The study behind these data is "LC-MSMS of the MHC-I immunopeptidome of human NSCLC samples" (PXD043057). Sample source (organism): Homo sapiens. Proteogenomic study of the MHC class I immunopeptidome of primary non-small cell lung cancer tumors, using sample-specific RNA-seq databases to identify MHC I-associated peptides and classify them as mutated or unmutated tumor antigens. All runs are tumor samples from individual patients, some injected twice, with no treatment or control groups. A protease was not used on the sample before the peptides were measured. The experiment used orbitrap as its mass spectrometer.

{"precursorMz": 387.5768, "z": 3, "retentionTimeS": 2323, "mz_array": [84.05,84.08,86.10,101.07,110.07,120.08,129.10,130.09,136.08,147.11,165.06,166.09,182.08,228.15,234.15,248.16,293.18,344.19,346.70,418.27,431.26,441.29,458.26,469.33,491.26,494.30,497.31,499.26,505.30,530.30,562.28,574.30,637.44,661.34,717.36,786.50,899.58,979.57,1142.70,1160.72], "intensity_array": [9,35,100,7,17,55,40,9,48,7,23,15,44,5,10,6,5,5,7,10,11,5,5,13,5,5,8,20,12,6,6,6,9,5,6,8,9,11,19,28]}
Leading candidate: ARLKPTFISK (prob. 99%)
Molecular formula: C54H93N15O13 | Calculated mass: 1159.7077 Da | Bonds covered: 5 of 9 | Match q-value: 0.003 | Protein match: Cardiolipin synthase (CMP-forming) (CRLS1, Q9UJA2) | Location: 234-243 | Species: Homo sapiens | Order not fixed by the main ion series: A1-R2, L3-K4, P5-T6, F7-I8
Peak identities: 84.08 K-NH3 immonium; 86.10 L/I immonium; 120.08 F immonium; 129.10 y1-H2O; 130.09 y1-NH3; 147.11 y1; 228.15 b2; 234.15 y2; 346.70 y6(2+); 469.33 b4; 494.30 y4; 1160.72 precursor